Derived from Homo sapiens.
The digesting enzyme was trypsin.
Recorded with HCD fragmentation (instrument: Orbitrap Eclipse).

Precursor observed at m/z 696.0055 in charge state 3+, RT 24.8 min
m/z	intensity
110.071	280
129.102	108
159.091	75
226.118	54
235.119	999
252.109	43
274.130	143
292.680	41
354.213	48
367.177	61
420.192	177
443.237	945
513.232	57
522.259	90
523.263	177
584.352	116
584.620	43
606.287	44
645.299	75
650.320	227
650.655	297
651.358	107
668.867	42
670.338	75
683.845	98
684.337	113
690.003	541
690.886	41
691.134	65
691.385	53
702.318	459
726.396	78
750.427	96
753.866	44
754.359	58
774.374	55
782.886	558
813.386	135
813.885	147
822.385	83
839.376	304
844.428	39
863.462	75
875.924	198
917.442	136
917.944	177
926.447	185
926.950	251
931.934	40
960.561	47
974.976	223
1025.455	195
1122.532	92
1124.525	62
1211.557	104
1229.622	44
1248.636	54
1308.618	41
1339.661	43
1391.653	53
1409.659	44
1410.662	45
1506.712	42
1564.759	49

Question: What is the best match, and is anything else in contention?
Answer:
1. HPTWPQKSVWHGSDPNGR - very high

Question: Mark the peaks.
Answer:
b2: 235.119
y4: 443.237
y14²⁺: 782.886
parent-H2O³⁺: 690.003
y7: 702.318
y8: 839.376
y17³⁺ M+1: 650.655
H immonium: 110.071
y16²⁺ M+1: 926.950
y17³⁺: 650.320
y17²⁺: 974.976
y15²⁺: 875.924
y9: 1025.455
y16²⁺: 926.447
y8²⁺: 420.192
y16-NH3²⁺: 917.944
b14-NH3²⁺: 813.885
y16-H2O²⁺: 917.442
b14-H2O²⁺: 813.386
b11-NH3²⁺: 684.337
y11: 1211.557
b11-H2O²⁺: 683.845
b14²⁺: 822.385
int. PQKSVW: 726.396
W immonium: 159.091
y6: 645.299
y10: 1124.525
y9²⁺: 513.232
y14-NH3²⁺: 774.374
int. PQ: 226.118
y14: 1564.759
int. PQK: 354.213
b10-H2O: 1229.622
y11²⁺: 606.287
y12: 1339.661